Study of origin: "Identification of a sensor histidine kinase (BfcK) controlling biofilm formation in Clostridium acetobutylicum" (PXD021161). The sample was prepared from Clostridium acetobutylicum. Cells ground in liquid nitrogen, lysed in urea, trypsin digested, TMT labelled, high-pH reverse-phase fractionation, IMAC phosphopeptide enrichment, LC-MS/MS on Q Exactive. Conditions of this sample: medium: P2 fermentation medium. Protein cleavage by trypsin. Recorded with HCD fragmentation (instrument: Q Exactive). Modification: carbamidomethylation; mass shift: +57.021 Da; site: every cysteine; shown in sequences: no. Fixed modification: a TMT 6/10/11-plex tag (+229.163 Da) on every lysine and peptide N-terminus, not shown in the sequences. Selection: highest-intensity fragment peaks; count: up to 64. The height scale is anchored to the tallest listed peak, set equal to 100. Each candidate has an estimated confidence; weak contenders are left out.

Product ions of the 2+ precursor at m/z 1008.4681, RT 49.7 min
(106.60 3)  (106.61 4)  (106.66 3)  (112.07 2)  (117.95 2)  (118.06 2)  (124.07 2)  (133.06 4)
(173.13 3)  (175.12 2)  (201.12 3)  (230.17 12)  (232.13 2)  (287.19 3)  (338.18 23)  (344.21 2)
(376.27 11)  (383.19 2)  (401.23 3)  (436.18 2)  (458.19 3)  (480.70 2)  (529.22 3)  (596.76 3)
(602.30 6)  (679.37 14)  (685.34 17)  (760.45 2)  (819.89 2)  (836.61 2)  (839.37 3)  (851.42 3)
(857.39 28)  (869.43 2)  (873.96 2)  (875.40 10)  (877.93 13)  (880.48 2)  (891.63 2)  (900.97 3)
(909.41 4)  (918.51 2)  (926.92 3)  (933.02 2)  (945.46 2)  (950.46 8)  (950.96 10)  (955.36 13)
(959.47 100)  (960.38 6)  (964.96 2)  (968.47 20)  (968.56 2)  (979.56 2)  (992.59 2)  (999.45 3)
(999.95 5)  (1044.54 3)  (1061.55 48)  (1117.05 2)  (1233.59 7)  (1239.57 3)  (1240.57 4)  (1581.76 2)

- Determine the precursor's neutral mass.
  2014.922 Da, the result of (m/z minus 1.00728) times 2.

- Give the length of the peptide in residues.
  Number of residues: 17.

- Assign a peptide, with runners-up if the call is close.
  #1 GGGSNT[Phospho]GDPLGDIIDRY, 0.98

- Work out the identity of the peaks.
  230.17 (cleaved tag); 287.19 (b1); 338.18 (y2); 344.21 (b2); 383.19 (int(GDPL)); 401.23 (b3); 436.18 (y3-NH3); 602.30 (b5); 679.37 (y5); 685.34 (b6-H3PO4); 851.42 (y7); 857.39 (b8-H3PO4); 909.41 (b16-NH3++); 955.36 (b8); 959.47 (precursor-H3PO4++); 999.45 (precursor-H2O++); 999.95 (precursor-H2O++ iso1); 1061.55 (y9); 1233.59 (y11); 1239.57 (b12-H3PO4); 1240.57 (b12-H3PO4 iso1)

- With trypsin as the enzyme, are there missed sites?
  After R16; 1 in total.

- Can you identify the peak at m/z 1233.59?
  mz=1233.59; ion=y11; description=the last 11 residues (GDPLGDIIDRY), charge 1+

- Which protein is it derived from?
  Mannose/fructose-specific phosphotransferase system component IIC (manY/levF, Q97TN1), residues 252 to 268.

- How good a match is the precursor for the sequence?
  The deviation from the calculated m/z of 1008.4673 is +0.8 ppm.